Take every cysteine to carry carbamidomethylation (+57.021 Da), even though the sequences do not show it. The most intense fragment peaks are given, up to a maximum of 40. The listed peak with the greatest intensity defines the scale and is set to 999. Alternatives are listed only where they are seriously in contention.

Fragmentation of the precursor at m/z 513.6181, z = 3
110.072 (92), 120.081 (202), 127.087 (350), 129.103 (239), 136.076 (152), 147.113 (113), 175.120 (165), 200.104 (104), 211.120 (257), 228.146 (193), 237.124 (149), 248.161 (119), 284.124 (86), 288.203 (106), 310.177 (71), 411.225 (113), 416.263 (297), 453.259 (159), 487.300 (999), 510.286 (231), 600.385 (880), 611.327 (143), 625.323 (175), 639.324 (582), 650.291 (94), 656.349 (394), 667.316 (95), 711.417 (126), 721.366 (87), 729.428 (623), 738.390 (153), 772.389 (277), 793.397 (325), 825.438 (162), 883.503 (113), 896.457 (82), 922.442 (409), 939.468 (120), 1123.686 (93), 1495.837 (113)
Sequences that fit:
1) ARPQGEK[+43.0058]ELAQLR - very likely
Elemental formula: C64H111N23O21
Calculated monoisotopic mass: 1537.8325 Da
Mass error: -0.0 ppm
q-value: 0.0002
Fragment assignments: 175.120 -> y1 | 200.104 -> int. AQ | 211.120 -> b2-17 | 228.146 -> b2 | 288.203 -> y2 | 416.263 -> y3 | 453.259 -> b4 | 487.300 -> y4 | 600.385 -> y5 | 611.327 -> a6 | 639.324 -> b6 | 711.417 -> y6-18 | 729.428 -> y6 | 793.397 -> b7-17 | 883.503 -> y7-17 | 922.442 -> b8-17 | 939.468 -> b8

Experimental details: Derived from Enterobacter cloacae. Sample details: strain: ATCC 23355; material: cell lysate; extract: streptavidin enrichment of click-labelled proteins. The protease here was trypsin. Which instrument? Q Exactive Plus. These are deconvoluted peaks, so an ion of higher charge, the precursor included, can appear at its 1+ m/z.